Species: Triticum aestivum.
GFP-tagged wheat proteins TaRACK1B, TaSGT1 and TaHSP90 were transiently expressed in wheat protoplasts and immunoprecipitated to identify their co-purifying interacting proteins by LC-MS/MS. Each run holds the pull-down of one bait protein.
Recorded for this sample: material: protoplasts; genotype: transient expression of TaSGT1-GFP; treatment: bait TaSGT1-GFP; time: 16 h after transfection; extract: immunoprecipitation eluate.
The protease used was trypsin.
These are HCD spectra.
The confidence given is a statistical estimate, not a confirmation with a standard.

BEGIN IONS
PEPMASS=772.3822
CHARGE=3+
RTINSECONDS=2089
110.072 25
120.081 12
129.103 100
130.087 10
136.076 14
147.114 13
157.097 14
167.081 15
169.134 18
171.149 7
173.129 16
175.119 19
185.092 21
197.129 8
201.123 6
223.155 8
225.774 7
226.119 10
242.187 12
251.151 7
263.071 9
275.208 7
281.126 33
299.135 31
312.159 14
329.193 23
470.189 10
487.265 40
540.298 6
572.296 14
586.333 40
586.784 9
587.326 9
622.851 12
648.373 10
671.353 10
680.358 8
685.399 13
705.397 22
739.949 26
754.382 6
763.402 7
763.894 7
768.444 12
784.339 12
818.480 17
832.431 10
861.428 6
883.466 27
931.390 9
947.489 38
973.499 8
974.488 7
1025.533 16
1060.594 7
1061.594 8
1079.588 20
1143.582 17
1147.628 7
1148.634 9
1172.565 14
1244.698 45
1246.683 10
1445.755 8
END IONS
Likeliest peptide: LKPQEDSLNM(+15.99)PVDM(+15.99)VVGTPGR
P(correct): 0.90
Formula: C97H163N27O34S2
Calculated mass: 2314.1297 Da
Precursor error: -2.1 ppm
Explained intensity: 30%
Backbone bonds with an ion: 9 of 20
Residues the ladder does not order: L1-K2, P3-N9, P11-D13, G17-T18, P19-G20
Peak assignments: 175.119 -> y1, 242.187 -> b2, 312.159 -> internal PVD, 329.193 -> y3, 470.189 -> internal PQED, 487.265 -> y5, 540.298 -> y11-CH4SO^2, 572.296 -> y11^2, 586.333 -> y6, 586.784 -> b10^2, 685.399 -> y7, 832.431 -> y8, 883.466 -> y9-CH4SO, 1025.533 -> b9, 1079.588 -> y11-CH4SO, 1143.582 -> y11, 1172.565 -> b10